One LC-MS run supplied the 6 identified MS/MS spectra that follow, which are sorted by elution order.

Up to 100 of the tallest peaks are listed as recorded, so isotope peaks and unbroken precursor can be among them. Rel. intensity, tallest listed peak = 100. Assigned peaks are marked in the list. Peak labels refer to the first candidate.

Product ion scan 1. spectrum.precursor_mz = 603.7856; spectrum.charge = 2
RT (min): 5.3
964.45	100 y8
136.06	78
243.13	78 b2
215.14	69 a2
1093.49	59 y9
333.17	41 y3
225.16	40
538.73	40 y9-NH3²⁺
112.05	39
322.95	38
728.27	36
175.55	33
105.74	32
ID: IEEMNEKGEK
Estimated confidence: probable

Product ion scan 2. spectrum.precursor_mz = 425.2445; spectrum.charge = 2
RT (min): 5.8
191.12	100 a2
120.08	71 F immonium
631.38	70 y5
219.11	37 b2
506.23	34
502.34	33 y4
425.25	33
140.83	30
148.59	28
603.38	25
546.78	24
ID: AFEVQKK
Estimated confidence: probable

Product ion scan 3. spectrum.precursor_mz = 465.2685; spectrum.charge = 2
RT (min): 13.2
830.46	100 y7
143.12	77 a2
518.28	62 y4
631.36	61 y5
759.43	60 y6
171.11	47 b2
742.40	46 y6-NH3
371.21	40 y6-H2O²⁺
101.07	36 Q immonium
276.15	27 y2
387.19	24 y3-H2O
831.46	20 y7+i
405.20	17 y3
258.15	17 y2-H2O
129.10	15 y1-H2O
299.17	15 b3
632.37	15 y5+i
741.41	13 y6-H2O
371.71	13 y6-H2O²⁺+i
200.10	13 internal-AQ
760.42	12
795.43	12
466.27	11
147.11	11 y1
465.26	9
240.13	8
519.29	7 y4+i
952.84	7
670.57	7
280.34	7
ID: VAQILEEK
Estimated confidence: secure

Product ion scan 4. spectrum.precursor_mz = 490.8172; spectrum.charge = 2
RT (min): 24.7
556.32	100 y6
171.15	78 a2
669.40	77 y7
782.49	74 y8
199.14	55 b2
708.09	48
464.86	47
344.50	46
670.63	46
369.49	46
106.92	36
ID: VVLIGPGIGR
Estimated confidence: probable

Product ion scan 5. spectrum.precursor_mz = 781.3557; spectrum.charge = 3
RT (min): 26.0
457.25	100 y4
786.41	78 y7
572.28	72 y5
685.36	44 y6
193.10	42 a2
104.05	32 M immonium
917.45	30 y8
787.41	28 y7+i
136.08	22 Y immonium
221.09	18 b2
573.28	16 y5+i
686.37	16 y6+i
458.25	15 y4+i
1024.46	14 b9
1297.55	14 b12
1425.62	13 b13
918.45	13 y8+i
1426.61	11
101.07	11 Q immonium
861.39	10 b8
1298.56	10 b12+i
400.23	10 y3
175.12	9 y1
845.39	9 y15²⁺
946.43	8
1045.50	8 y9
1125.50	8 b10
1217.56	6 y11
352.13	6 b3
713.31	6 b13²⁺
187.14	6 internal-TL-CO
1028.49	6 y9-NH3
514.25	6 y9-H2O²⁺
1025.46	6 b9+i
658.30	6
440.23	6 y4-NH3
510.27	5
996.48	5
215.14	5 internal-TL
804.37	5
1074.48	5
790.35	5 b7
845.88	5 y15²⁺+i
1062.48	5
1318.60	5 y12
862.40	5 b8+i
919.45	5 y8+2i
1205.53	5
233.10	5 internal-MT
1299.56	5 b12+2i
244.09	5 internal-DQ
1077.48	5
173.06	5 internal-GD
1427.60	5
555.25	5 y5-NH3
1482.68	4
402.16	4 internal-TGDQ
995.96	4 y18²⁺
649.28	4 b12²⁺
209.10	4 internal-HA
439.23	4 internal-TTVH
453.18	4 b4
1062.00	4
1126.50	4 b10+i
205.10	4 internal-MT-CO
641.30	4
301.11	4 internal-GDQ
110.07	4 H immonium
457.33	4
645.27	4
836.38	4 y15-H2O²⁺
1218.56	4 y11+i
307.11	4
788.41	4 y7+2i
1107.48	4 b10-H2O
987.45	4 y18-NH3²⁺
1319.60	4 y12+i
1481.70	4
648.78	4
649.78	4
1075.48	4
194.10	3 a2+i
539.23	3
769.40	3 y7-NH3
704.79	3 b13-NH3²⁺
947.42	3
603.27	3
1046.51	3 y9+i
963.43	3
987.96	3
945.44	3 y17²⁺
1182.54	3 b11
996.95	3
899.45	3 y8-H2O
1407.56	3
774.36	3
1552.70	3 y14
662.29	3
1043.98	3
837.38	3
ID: GYMTTVHAYTGDQMTLDGPQR
Estimated confidence: secure

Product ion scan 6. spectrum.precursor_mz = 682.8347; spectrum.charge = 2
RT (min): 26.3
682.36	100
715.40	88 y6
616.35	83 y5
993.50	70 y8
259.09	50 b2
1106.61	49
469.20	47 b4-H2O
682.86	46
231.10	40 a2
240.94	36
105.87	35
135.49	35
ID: EELDYVENVVR
Estimated confidence: probable

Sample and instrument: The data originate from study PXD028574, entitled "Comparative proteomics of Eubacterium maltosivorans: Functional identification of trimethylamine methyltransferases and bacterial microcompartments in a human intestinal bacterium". Organism of origin: Eubacterium maltosivorans. Conditions of this sample: material: cells; medium: basal medium with 2.5 g/L peptone and 2.5 g/L yeast extract; treatment: choline; dose: 20 mM; time: late exponential phase. The digestion used trypsin. Instrument: Orbitrap Exploris 480 (fragmentation by HCD).